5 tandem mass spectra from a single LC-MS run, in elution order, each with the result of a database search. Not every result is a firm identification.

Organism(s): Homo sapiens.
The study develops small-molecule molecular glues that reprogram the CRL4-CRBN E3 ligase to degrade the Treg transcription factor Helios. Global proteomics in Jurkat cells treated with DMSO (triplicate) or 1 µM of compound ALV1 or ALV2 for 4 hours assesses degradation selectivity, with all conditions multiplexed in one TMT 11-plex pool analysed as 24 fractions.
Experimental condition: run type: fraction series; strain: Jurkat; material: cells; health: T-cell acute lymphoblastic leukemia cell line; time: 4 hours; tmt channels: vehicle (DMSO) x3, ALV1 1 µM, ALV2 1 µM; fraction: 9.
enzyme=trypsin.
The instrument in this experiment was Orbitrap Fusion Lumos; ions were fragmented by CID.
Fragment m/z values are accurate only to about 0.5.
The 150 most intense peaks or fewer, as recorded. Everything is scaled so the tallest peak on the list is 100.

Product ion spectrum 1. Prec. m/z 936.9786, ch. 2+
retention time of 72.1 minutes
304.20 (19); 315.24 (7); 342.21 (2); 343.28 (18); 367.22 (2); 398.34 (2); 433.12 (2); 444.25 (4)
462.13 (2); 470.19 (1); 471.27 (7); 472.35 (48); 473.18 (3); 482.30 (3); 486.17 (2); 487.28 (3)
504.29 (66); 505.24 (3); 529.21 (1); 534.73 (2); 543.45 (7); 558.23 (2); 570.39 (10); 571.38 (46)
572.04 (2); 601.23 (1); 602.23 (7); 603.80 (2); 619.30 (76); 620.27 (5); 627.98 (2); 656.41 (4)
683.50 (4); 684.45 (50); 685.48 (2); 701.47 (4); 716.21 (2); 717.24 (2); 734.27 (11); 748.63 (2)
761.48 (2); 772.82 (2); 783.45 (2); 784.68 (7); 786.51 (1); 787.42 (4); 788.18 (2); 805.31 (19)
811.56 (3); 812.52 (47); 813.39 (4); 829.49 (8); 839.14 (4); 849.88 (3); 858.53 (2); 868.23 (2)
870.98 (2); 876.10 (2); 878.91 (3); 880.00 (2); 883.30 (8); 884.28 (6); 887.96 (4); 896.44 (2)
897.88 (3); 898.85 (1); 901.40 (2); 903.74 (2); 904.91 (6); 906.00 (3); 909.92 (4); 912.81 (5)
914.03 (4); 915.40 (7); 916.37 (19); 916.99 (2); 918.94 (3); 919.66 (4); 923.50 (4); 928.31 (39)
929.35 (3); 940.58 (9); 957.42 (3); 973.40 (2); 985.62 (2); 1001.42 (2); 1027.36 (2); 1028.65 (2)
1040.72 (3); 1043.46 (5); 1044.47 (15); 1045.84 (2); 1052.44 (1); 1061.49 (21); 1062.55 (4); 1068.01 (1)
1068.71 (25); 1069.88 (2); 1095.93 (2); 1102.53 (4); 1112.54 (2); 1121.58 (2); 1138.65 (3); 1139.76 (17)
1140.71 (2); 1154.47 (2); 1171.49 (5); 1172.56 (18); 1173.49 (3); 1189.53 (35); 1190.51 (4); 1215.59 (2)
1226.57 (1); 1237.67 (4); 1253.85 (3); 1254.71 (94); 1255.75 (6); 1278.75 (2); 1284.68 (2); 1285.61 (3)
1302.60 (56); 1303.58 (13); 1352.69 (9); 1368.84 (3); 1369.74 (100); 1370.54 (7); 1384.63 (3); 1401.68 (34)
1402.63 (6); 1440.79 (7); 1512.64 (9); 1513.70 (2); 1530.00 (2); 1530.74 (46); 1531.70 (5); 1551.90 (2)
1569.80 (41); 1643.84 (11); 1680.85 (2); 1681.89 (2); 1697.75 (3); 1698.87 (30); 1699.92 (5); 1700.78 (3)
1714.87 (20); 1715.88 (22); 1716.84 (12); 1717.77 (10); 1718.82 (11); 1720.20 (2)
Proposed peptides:
1) [TMT6plex]-IQ[Deamidated]VLQQQADDAEER (high, 99%)
Modified residues: a TMT 6/10/11-plex tag on the N-terminus and deamidation on Q2 | Calculated mass: 1871.9428 Da | Bonds covered: 13 of 13 | Stretches of unproven order: none
Annotation: 304.20 = y2, 315.24 = a1, 343.28 = b1, 444.25 = a2, 472.35 = b2, 473.18 = b2 isotope, 487.28 = y4-NH3, 504.29 = y4, 505.24 = y4 isotope, 543.45 = a3, 571.38 = b3, 602.23 = y5-NH3, 619.30 = y5, 620.27 = y5 isotope, 656.41 = a4, 684.45 = b4, 685.48 = b4 isotope, 734.27 = y6, 787.42 = y7-H2O, 805.31 = y7, 812.52 = b5, 813.39 = b5 isotope, 915.40 = y8-H2O, 916.37 = y8-NH3, 923.50 = b6-NH3, 928.31 = precursor-H2O 2+, 940.58 = b6, 1043.46 = y9-H2O, 1044.47 = y9-NH3, 1061.49 = y9, 1062.55 = y9 isotope, 1068.71 = b7, 1069.88 = b7 isotope, 1121.58 = b8-H2O, 1139.76 = b8, 1140.71 = b8 isotope, 1171.49 = y10-H2O, 1172.56 = y10-NH3, 1173.49 = y10-NH3 isotope, 1189.53 = y10, 1190.51 = y10 isotope, 1237.67 = b9-NH3, 1254.71 = b9, 1255.75 = b9 isotope, 1284.68 = y11-H2O, 1285.61 = y11-NH3, 1302.60 = y11, 1303.58 = y11 isotope, 1352.69 = b10-NH3, 1369.74 = b10, 1370.54 = b10 isotope, 1384.63 = y12-NH3, 1401.68 = y12, 1402.63 = y12 isotope, 1440.79 = b11, 1512.64 = y13-H2O, 1530.74 = y13, 1531.70 = y13 isotope, 1569.80 = b12, 1680.85 = b13-H2O, 1698.87 = b13, 1699.92 = b13 isotope

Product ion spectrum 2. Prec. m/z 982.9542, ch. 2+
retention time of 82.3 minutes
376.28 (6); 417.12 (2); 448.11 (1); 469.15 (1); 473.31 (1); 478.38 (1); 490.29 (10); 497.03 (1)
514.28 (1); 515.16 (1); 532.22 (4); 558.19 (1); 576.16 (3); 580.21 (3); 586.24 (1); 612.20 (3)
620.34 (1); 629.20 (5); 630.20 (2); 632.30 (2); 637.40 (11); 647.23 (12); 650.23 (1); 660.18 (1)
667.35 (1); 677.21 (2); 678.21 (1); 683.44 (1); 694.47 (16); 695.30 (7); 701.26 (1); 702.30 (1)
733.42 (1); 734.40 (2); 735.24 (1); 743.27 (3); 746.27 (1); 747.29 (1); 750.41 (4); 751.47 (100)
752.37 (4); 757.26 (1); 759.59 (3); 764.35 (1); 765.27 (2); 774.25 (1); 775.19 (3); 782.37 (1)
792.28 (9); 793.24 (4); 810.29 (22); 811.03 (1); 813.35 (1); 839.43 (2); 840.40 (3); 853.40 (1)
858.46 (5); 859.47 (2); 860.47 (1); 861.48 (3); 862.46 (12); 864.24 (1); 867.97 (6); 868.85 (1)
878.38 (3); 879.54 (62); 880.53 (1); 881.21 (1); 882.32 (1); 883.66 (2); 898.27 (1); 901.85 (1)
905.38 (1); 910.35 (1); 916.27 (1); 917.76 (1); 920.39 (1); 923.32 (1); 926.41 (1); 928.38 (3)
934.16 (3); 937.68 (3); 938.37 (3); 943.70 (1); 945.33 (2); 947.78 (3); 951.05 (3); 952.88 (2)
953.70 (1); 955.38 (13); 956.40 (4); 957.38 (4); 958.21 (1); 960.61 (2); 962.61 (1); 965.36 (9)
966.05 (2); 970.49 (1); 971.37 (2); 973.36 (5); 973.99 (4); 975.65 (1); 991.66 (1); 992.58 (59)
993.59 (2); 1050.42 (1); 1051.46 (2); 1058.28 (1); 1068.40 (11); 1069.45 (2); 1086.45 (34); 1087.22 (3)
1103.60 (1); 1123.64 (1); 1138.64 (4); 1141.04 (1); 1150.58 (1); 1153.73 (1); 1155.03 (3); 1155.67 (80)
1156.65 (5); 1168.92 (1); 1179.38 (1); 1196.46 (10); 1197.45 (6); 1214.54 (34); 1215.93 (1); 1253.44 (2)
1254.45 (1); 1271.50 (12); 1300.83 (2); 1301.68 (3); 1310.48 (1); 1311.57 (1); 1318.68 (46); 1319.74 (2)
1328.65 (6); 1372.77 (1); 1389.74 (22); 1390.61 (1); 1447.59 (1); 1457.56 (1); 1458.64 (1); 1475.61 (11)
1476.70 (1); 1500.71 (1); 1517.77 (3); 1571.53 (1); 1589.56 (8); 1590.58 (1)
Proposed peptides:
1) DDGC[Carbamidomethyl]QAYYLQGGFNK[TMT6plex] (high, 99%)
Modified residues: carbamidomethylation on C4 and a TMT 6/10/11-plex tag on K15 | Calculated mass: 1963.8937 Da | Bonds covered: 13 of 14 | From protein: Dual specificity protein phosphatase 7 (DUSP7, Q16829) | Protein positions: 163-177 | Stretches of unproven order: none
Annotation: 376.28 = y1, 490.29 = y2, 576.16 = b5, 629.20 = b6-H2O, 637.40 = y3, 647.23 = b6, 694.47 = y4, 695.30 = y4 isotope, 734.40 = y5-NH3, 735.24 = y5-NH3 isotope, 751.47 = y5, 752.37 = y5 isotope, 759.59 = y11 2+, 792.28 = b7-H2O, 810.29 = b7, 839.43 = y12 2+, 861.48 = y6-H2O, 862.46 = y6-NH3, 867.97 = y13 2+, 879.54 = y6, 880.53 = y6 isotope, 955.38 = b8-H2O, 973.36 = b8, 973.99 = precursor-H2O 2+, 992.58 = y7, 993.59 = y7 isotope, 1068.40 = b9-H2O, 1086.45 = b9, 1138.64 = y8-NH3, 1155.67 = y8, 1156.65 = y8 isotope, 1196.46 = b10-H2O, 1214.54 = b10, 1271.50 = b11, 1301.68 = y9-NH3, 1318.68 = y9, 1319.74 = y9 isotope, 1328.65 = b12, 1389.74 = y10, 1390.61 = y10 isotope, 1475.61 = b13, 1476.70 = b13 isotope, 1517.77 = y11, 1589.56 = b14, 1590.58 = b14 isotope

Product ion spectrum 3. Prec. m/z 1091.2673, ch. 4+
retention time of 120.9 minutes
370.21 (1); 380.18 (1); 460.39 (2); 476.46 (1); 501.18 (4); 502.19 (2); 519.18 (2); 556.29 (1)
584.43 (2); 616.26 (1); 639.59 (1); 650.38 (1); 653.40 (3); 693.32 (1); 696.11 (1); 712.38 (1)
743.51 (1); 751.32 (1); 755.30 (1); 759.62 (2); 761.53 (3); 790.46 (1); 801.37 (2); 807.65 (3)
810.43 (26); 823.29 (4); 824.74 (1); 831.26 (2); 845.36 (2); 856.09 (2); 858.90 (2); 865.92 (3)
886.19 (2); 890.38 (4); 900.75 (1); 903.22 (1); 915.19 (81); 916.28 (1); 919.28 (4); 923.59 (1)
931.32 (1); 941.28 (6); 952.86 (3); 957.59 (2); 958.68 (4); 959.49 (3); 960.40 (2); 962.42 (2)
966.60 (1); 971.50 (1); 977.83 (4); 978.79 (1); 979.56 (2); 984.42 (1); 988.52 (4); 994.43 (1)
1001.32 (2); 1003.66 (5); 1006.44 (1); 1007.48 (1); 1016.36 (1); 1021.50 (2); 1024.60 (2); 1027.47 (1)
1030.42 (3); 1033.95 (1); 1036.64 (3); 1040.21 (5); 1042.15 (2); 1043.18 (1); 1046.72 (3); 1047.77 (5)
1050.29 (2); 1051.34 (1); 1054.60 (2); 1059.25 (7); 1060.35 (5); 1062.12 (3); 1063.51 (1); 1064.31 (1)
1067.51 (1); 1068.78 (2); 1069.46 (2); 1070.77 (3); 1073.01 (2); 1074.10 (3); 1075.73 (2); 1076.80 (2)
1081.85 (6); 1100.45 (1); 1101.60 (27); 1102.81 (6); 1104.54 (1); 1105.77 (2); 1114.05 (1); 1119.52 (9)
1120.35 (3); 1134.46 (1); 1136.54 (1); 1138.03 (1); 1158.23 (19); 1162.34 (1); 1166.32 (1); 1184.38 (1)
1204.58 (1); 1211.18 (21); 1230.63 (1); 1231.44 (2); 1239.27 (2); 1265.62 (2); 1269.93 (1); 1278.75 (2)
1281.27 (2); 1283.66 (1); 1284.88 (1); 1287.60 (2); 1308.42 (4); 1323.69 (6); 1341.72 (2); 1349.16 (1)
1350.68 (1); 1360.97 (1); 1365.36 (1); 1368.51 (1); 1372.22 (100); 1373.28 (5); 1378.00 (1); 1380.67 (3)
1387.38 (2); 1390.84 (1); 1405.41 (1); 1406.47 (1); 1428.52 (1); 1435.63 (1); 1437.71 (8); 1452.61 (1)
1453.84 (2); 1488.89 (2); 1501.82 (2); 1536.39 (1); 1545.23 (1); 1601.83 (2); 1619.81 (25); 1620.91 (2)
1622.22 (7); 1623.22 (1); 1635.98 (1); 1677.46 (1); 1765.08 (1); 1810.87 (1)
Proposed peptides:
1) [TMT6plex]-SGPIS[Phospho]PASIPGSQMPPQPPGSQSESSSHPALSQSPMPQER (fairly high, 85%)
Modified residues: a TMT 6/10/11-plex tag on the N-terminus and phosphorylation on S5 | Calculated mass: 4361.0297 Da | Bonds covered: 7 of 39 | From protein: AT-rich interactive domain-containing protein 1B (ARID1B, Q8NFD5) | Protein positions: 821-860 | Stretches of unproven order: S1-A7, S8-I9, P10-S12, P15-Q17, P18-Q22, S23-R40
Annotation: 653.40 = b5-H3PO4, 810.43 = b14 2+, 915.19 = y26 3+, 919.28 = b7, 977.83 = y18 2+, 988.52 = b8-H2O, 1101.60 = b9-H2O, 1119.52 = b9, 1120.35 = b9 isotope, 1211.18 = y23 2+, 1372.22 = y26 2+, 1437.71 = y27 2+, 1501.82 = y28 2+, 1619.81 = b14, 1620.91 = b14 isotope, 1622.22 = y31 2+

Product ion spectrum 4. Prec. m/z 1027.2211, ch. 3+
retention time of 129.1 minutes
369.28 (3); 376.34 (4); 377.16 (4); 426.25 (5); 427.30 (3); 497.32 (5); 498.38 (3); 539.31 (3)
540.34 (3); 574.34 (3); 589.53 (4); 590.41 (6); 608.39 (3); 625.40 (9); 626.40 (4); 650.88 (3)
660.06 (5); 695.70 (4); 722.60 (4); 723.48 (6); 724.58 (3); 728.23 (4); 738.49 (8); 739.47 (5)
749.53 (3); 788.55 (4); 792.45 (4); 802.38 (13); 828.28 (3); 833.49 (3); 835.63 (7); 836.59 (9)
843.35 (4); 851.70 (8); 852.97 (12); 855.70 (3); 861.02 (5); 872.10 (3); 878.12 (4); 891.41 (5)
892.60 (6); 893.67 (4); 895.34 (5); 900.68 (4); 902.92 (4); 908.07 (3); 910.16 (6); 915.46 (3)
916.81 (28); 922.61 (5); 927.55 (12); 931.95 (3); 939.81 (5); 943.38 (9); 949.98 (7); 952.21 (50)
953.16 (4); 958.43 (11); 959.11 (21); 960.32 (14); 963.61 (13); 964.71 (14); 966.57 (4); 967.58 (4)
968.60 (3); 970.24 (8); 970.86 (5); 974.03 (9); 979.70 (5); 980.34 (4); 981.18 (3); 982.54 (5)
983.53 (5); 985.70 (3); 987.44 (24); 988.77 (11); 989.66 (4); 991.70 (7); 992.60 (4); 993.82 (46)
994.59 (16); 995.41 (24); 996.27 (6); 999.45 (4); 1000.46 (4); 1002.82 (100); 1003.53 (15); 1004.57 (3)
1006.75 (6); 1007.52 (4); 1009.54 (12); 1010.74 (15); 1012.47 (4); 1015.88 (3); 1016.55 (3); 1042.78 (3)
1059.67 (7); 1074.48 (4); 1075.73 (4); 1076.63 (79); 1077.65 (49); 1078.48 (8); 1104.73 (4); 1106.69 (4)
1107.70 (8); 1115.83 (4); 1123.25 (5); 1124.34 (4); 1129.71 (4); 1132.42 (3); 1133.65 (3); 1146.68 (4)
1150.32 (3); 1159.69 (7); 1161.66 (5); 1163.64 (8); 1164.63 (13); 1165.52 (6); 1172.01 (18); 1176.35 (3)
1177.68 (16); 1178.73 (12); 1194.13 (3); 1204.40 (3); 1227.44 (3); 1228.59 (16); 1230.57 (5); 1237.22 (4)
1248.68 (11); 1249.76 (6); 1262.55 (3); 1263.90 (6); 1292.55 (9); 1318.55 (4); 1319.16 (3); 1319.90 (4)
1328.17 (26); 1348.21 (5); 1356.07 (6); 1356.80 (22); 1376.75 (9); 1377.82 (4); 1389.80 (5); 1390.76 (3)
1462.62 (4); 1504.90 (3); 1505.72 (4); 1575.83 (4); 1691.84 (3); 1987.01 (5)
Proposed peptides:
1) [TMT6plex]-HELLLGAGSGPGAGQ[Deamidated]QQATPGALLQAGPPR (low, 55%)
2) [TMT6plex]-HELLLGAGSGPGAGQQ[Deamidated]QATPGALLQAGPPR (very low, 20%)
3) [TMT6plex]-HELLLGAGSGPGAGQQQ[Deamidated]ATPGALLQAGPPR (very low, 20%)
From protein: U5 small nuclear ribonucleoprotein 40 kDa protein (SNRNP40, Q96DI7) | Protein positions: 22-51
Annotation, taking the likeliest candidate: 369.28 = y3, 497.32 = y5, 625.40 = y6, 626.40 = y6 isotope, 738.49 = y7, 739.47 = y7 isotope, 835.63 = b5, 851.70 = y8, 892.60 = b6, 893.67 = b6 isotope, 910.16 = y19 2+, 916.81 = b17 2+, 922.61 = y9, 943.38 = b18-H2O 2+ or b18-NH3 2+, 952.21 = b18 2+, 958.43 = y20 2+, 963.61 = b7, 979.70 = y10, 987.44 = y21 2+, 993.82 = b19-H2O 2+, 1002.82 = b19 2+, 1076.63 = y11, 1077.65 = y11 isotope, 1107.70 = b9, 1123.25 = y25 2+, 1146.68 = b10-H2O, 1159.69 = y12-H2O, 1164.63 = b10, 1165.52 = b10 isotope, 1172.01 = b23 2+, 1177.68 = y12, 1178.73 = y12 isotope, 1228.59 = b24 2+, 1248.68 = y13, 1249.76 = y13 isotope, 1292.55 = b25 2+ or y28 2+, 1328.17 = b26 2+, 1376.75 = y14, 1377.82 = y14 isotope, 1389.80 = b13, 1390.76 = b13 isotope, 1504.90 = y15, 1575.83 = b15

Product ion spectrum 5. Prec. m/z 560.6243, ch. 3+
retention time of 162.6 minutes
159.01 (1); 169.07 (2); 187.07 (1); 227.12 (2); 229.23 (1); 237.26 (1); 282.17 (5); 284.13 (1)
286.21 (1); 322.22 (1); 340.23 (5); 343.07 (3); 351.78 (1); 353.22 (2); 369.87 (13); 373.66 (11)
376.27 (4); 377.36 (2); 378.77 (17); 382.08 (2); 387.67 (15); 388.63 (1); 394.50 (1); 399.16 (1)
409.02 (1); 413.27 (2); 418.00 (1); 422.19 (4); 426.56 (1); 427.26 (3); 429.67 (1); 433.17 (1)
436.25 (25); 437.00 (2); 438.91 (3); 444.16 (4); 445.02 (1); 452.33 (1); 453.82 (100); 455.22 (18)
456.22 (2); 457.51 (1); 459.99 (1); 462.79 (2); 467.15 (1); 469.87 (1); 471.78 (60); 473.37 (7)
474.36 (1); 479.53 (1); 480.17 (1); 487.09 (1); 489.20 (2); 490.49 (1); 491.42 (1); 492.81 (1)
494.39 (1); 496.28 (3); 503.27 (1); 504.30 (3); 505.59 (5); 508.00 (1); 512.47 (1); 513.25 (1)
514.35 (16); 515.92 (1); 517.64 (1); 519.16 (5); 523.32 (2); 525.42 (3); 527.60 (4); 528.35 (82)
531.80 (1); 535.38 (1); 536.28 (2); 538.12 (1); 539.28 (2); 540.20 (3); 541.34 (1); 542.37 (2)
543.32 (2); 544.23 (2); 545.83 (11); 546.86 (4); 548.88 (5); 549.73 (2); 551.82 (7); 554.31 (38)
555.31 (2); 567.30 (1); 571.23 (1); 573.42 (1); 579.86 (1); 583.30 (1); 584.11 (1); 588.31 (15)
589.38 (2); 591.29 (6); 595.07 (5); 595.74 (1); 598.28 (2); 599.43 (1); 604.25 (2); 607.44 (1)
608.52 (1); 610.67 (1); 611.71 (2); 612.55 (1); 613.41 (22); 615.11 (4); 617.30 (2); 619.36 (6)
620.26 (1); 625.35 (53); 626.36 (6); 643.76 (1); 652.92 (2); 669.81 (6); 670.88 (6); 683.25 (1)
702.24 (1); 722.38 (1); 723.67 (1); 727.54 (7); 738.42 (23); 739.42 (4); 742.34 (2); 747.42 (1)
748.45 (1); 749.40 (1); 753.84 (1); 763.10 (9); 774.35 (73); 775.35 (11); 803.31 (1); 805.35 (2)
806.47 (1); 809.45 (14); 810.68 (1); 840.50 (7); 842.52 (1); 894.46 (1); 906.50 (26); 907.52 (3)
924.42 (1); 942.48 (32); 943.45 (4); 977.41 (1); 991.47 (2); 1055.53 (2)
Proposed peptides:
1) [TMT6plex]-DQDWPALAVDLAH (high, 99%)
Modified residues: a TMT 6/10/11-plex tag on the N-terminus | Calculated mass: 1678.8518 Da | Bonds covered: 11 of 12 | From protein: Rab3 GTPase-activating protein non-catalytic subunit (RAB3GAP2, Q9H2M9) | Protein positions: 1249-1261 | Stretches of unproven order: D1-Q2
Annotation: 340.23 = y3, 369.87 = y7 2+, 387.67 = b4 2+, 436.25 = b5 2+, 453.82 = y9 2+, 455.22 = y4, 471.78 = b6 2+, 473.37 = b2, 474.36 = b2 isotope, 528.35 = b7 2+, 536.28 = y5-H2O, 554.31 = y5, 555.31 = y5 isotope, 588.31 = b3, 589.38 = b3 isotope, 613.41 = b9 2+, 625.35 = y6, 626.36 = y6 isotope, 670.88 = b10 2+, 727.54 = b11 2+, 738.42 = y7, 739.42 = y7 isotope, 763.10 = b12 2+, 774.35 = b4, 775.35 = b4 isotope, 809.45 = y8, 906.50 = y9, 907.52 = y9 isotope, 942.48 = b6, 943.45 = b6 isotope